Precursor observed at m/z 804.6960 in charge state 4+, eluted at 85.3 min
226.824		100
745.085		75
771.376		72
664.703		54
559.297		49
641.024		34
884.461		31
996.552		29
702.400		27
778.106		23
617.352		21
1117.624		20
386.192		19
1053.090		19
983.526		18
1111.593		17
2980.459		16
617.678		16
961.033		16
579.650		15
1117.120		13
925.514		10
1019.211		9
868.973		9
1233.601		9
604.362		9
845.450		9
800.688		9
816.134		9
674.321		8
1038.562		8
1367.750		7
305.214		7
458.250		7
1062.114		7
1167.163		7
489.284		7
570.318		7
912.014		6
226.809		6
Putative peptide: [TMTpro]-QRAEEEADK[TMTpro]AIAALQVLPDTPWR
Confidence: almost certain
Mods: a TMTpro tag on the N-terminus and a TMTpro tag on K9
Elemental formula: C130[13C]14H233N35[15N]4O43
Theoretical neutral mass: 3214.7596 Da
Bonds covered: 12 of 22
Assigned peaks:
mz,ion
458.250,y3
559.297,y4
674.321,y5
771.376,y6
386.192,y6^2
884.461,y7
983.526,y8
1111.593,y9
1233.601,b8
868.973,b10^2
579.650,b10^3
925.514,b11^2
961.033,b12^2
641.024,b12^3
996.552,b13^2
664.703,b13^3
1053.090,b14^2
702.400,b14^3
1117.120,b15^2
745.085,b15^3
778.106,b16^3
305.214,tag ion
1117.624,b15^2+i

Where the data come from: enzyme=trypsin. MS/MS acquired on Orbitrap Fusion Lumos.